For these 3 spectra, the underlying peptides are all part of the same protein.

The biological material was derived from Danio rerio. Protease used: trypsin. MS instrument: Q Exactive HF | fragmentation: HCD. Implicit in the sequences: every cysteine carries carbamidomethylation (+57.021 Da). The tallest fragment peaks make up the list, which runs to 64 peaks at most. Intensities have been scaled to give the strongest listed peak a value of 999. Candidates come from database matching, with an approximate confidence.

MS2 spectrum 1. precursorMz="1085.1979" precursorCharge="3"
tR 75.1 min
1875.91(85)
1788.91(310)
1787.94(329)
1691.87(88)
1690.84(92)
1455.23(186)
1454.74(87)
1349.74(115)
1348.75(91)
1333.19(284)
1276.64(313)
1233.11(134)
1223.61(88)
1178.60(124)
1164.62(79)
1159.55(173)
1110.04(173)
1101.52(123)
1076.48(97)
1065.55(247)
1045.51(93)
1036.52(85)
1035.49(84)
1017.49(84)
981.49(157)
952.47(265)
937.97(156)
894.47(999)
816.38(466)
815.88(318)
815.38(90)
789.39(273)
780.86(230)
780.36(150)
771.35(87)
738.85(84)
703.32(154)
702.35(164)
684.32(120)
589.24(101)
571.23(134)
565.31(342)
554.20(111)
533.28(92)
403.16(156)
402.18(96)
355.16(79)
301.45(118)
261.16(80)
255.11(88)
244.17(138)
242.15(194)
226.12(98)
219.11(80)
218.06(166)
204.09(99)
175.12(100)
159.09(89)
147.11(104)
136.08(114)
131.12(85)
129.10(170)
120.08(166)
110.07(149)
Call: GCQGSVLSFVEQSSPPQTWLLYSHPSHPK
Reliability: 99%
Peak identities: y1+ = 147.11; y2+ = 244.17; y5+ = 565.31; y7+ = 789.39; y8+ = 952.47; y9+ = 1065.55; y9++ = 533.28; y14+ = 1690.84; y15+ = 1787.94; y15++ = 894.47; y16++ = 937.97; y17++ = 981.49; y18++ = 1045.51; y19++ = 1110.04; y21++ = 1233.11; y22++ = 1276.64; y23++ = 1333.19; y26++ = 1454.74; b2+ = 218.06; b6+ = 589.24; b10+ = 1035.49; y1-H2O+ = 129.10; y4-NH3++ = 226.12; y18-H2O++ = 1036.52; y19-NH3++ = 1101.52; b6-H2O+ = 571.23; b7-H2O+ = 684.32; b8-H2O+ = 771.35; b10-H2O+ = 1017.49; imm H = 110.07; imm F = 120.08; imm Y = 136.08; imm W = 159.09

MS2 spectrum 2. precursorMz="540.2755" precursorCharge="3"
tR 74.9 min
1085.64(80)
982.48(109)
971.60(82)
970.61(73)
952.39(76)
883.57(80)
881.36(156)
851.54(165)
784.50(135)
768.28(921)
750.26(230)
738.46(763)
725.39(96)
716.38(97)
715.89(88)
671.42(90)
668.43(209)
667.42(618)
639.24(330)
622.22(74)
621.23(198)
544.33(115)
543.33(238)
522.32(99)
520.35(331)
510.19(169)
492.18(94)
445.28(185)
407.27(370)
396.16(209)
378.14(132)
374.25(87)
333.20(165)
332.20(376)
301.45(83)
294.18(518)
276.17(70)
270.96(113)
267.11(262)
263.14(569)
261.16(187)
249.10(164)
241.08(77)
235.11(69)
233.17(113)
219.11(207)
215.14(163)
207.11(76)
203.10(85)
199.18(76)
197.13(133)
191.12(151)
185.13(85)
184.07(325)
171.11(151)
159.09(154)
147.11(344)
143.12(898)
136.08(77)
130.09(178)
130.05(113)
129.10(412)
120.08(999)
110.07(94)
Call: EHENEEIAFLLFK
Reliability: 99%
Peak identities: y1+ = 147.11; y2+ = 294.18; y3+ = 407.27; y4+ = 520.35; y5+ = 667.42; y6+ = 738.46; y7+ = 851.54; b2+ = 267.11; b3+ = 396.16; b4+ = 510.19; b5+ = 639.24; b6+ = 768.28; b7+ = 881.36; y1-H2O+ = 129.10; y1-NH3+ = 130.09; y2-H2O+ = 276.17; b2-H2O+ = 249.10; b3-H2O+ = 378.14; b4-H2O+ = 492.18; b5-H2O+ = 621.23; int. IA = 185.13; int. AF-CO = 191.12; int. AF = 219.11; int. FL-CO = 233.17; int. FL = 261.16; int. IAF = 332.20; int. FLL = 374.25; int. IAFL = 445.28; imm H = 110.07; imm F = 120.08

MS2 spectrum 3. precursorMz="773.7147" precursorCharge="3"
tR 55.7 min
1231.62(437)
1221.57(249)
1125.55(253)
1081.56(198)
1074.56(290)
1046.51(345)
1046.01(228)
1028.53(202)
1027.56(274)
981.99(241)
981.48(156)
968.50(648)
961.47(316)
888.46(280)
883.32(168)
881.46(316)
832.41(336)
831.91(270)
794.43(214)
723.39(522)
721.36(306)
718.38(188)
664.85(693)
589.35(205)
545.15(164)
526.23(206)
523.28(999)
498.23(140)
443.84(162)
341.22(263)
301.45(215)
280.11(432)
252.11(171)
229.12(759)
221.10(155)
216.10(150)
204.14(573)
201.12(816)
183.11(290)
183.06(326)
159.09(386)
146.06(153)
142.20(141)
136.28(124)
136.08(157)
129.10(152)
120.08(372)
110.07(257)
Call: EVEWICGHQVLSSASLPNHR
Reliability: 99%
Peak identities: y4+ = 523.28; y6+ = 723.39; y7+ = 794.43; y8+ = 881.46; y9+ = 968.50; y10+ = 1081.56; y15++ = 831.91; y16++ = 888.46; y17++ = 981.48; y18++ = 1046.01; b2+ = 229.12; b4-H2O+ = 526.23; a2+ = 201.12; imm H = 110.07; imm W = 159.09; y15++ isotope = 832.41; y17++ isotope = 981.99; y18++ isotope = 1046.51

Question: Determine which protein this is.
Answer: Sialidase 3 (Membrane sialidase), tandem duplicate 3 isoform X1 (neu3.3, A0AC58I963).

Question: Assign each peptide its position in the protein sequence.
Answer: EVEWICGHQVLSSASLPNHR (87-106), GCQGSVLSFVEQSSPPQTWLLYSHPSHPK (302-330), EHENEEIAFLLFK (384-396).

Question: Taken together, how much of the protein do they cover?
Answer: Coverage 15% (62/402 residues).